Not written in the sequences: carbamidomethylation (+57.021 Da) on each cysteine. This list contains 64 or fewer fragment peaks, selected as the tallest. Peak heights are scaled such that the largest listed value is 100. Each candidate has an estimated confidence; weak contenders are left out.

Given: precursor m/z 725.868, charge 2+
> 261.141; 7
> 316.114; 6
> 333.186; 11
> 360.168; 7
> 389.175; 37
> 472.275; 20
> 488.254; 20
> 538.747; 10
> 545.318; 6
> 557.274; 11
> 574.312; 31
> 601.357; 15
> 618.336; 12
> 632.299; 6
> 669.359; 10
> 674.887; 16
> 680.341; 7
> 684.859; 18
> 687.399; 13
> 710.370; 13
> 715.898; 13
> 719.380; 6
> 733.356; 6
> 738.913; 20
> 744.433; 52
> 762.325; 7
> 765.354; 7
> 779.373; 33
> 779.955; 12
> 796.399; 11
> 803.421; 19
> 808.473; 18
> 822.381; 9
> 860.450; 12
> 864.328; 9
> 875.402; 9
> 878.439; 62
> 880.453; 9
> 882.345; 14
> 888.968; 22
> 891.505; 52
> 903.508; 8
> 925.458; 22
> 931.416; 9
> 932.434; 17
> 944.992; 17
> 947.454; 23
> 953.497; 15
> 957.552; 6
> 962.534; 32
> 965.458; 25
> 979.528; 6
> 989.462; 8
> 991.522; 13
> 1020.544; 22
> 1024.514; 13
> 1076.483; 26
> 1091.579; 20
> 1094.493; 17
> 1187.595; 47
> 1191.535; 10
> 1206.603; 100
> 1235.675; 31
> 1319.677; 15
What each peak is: 574.312 [y5+] | 687.399 [y6+] | 744.433 [y7+] | 891.505 [y8+] | 962.534 [y9+] | 1091.579 [y10+] | 1206.603 [y11+] | 1319.677 [y12+] | 316.114 [internal-DEA]
Putative peptide: MLDEAFGILQDAK, 99%
Modified residues: none; Molecular formula: C64H103N15O21S; Calculated mass: 1449.7174 Da; Bond coverage: 8 of 12; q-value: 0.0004; Residues whose order the peaks leave open: L9-K13

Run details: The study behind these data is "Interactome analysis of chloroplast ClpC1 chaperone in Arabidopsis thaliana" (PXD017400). The sample was obtained from Arabidopsis thaliana. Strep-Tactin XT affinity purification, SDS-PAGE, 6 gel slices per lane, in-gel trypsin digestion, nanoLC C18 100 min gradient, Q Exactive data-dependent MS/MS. Conditions of this sample: material: rosette leaf, StrepTactin affinity eluate. For digestion, trypsin was used. Data acquired on Q Exactive.